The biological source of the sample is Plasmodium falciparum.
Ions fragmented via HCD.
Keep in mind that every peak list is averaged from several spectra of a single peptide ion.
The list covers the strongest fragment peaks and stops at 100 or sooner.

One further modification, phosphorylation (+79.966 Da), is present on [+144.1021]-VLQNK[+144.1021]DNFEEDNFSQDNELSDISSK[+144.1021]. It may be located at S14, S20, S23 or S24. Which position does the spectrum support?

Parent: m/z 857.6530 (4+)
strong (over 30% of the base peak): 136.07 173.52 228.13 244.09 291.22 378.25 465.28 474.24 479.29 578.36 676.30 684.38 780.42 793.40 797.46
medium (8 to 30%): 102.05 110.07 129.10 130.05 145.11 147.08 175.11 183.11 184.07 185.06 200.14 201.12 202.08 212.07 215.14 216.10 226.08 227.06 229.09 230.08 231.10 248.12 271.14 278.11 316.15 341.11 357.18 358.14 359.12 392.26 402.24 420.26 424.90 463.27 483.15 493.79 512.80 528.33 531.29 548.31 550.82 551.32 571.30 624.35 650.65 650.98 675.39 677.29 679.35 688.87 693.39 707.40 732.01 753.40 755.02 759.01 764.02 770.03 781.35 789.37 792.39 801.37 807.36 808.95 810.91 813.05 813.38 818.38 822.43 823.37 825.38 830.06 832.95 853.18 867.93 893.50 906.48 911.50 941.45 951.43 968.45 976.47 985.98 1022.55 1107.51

Site: S14. Peptide: [+144.1021]-VLQNK[+144.1021]DNFEEDNFS[+79.9663]QDNELSDISSK[+144.1021]. S14 fits y6 at 780.42, y7 at 893.50 and y8 at 1022.55; the alternative, S20, fails to. The site that agrees with y3 at 465.28, y4 at 578.36 and y6 at 780.42 is S14 and not S23. Localization to S14 is in line with y3 at 465.28, y4 at 578.36 and y6 at 780.42; localization to S24 is not.

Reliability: almost certain
Peak annotations: {"E immonium": 102.05, "tag ion": 145.11, "y1": 291.22, "LSD internal": 316.15, "EDN-H2O internal": 341.11, "NEL internal": 357.18, "QDN internal": 358.14, "EDN internal": 359.12, "y2": 378.25, "y3": 465.28, "b6++": 493.79, "b7++": 550.82, "b7++ isotope": 551.32, "y4": 578.36, "b8++": 624.35, "y5-H2O": 675.39, "b9++": 688.87, "y5": 693.39, "b10++": 753.40, "y6": 780.42, "b11++": 810.91, "b12++": 867.93, "y7": 893.50, "b13++": 941.45, "y8": 1022.55}